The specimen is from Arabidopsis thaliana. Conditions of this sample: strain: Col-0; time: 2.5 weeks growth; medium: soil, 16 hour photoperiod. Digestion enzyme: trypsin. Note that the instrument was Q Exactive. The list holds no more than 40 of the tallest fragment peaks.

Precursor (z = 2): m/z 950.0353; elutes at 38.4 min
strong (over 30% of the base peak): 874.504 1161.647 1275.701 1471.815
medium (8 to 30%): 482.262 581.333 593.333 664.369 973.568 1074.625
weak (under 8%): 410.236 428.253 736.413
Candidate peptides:
1. LISNPVNSTVPIAAEVFK 90%
Modified residues: none; Precursor mass error: +2.5 ppm; Intensity explained: 100%; Bonds covered: 8 of 17
Explained peaks: [(410.236, "b4-18"), (428.253, "b4"), (482.262, "internal PIAAE"), (581.333, "y11(2+)"), (593.333, "y5"), (664.369, "y6"), (736.413, "y14(2+)"), (874.504, "y8"), (973.568, "y9"), (1074.625, "y10"), (1161.647, "y11"), (1275.701, "y12"), (1471.815, "y14")]